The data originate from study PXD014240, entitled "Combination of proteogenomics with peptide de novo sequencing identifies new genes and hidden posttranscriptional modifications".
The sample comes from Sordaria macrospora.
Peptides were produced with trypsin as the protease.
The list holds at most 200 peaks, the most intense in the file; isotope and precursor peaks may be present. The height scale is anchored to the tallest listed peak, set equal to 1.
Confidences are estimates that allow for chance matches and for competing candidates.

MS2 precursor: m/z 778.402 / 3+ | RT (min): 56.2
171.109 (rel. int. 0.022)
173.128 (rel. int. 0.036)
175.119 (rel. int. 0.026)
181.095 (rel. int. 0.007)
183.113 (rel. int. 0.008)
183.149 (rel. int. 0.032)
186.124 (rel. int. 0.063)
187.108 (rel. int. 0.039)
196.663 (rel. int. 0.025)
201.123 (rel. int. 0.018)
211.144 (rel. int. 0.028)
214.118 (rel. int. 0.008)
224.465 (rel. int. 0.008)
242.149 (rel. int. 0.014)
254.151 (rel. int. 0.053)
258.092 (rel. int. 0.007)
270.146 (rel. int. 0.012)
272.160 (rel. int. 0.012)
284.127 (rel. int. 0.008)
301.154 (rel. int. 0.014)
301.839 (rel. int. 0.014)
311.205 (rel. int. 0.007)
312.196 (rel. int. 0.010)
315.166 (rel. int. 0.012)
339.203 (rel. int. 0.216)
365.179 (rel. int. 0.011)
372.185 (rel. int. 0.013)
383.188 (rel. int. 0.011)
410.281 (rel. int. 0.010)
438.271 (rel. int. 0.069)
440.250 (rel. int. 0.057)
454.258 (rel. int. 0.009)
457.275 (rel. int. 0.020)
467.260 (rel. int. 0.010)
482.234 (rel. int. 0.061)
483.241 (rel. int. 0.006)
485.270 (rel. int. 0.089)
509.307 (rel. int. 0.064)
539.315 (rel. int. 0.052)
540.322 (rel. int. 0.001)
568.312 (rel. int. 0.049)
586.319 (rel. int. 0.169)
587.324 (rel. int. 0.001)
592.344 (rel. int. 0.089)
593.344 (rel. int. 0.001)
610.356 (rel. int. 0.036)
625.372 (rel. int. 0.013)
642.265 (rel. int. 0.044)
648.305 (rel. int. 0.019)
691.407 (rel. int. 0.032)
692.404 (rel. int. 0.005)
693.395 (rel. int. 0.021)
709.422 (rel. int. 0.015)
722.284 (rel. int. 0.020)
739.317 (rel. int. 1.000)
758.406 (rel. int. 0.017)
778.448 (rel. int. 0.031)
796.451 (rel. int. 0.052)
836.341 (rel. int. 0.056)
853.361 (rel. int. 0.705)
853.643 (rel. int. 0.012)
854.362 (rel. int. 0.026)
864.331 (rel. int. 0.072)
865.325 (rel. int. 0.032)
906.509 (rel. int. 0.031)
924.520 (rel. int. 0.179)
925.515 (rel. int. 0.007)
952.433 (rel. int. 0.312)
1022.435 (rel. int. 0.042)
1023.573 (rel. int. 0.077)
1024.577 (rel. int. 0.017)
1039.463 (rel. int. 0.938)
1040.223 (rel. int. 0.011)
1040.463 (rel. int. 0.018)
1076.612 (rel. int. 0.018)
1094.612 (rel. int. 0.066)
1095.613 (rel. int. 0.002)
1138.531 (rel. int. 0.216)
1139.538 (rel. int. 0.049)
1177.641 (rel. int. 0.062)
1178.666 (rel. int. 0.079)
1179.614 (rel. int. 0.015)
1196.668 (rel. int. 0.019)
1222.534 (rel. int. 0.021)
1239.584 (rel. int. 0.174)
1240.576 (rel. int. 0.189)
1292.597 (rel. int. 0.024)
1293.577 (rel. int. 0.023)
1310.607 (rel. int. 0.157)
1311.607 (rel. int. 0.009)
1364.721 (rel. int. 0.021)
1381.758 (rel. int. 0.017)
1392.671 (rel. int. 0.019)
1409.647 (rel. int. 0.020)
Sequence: GKEGLTPLQVATVSVNPC(+57.02)SGYR
Estimated confidence: 99%
Close rivals: none in contention
Monoisotopic mass: 2332.1845 Da
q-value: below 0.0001
Taxon: Sordaria macrospora
Peak identities: 173.128 (internal TV-CO) | 175.119 (y1) | 183.113 (internal TV-H2O) | 183.149 (internal PL-CO) | 186.124 (b2) | 187.108 (internal VS) | 201.123 (internal TV) | 211.144 (internal PL) | 214.118 (internal VN) | 242.149 (internal LQ) | 254.151 (internal GLT-H2O) | 258.092 (internal PC(+57.02)) | 272.160 (internal GLT) | 315.166 (b3) | 339.203 (internal PLQ) | 372.185 (b4) | 438.271 (internal PLQV) | 440.250 (internal TPLQ) | 457.275 (a5) | 467.260 (b5-H2O) | 482.234 (y4) | 483.241 (y4 M+1) | 485.270 (b5) | 509.307 (internal PLQVA) | 568.312 (b6-H2O) | 586.319 (b6) | 587.324 (b6 M+1) | 610.356 (internal PLQVAT) | 642.265 (y5) | 722.284 (y6-NH3) | 739.317 (y6) | 796.451 (b8) | 836.341 (y7-NH3) | 853.361 (y7) | 854.362 (y7 M+1) | 906.509 (b9-H2O) | 924.520 (b9) | 952.433 (y8) | 1022.435 (y9-NH3) | 1023.573 (b10) | 1024.577 (b10 M+1) | 1039.463 (y9) | 1040.463 (y9 M+1) | 1076.612 (b11-H2O) | 1094.612 (b11) | 1095.613 (b11 M+1) | 1138.531 (y10) | 1139.538 (y10 M+1) | 1177.641 (b12-H2O) | 1222.534 (y11-NH3) | 1239.584 (y11) | 1292.597 (y12-H2O) | 1293.577 (y12-NH3) | 1310.607 (y12) | 1311.607 (y12 M+1) | 1364.721 (b14-NH3) | 1381.758 (b14) | 1392.671 (y13-NH3)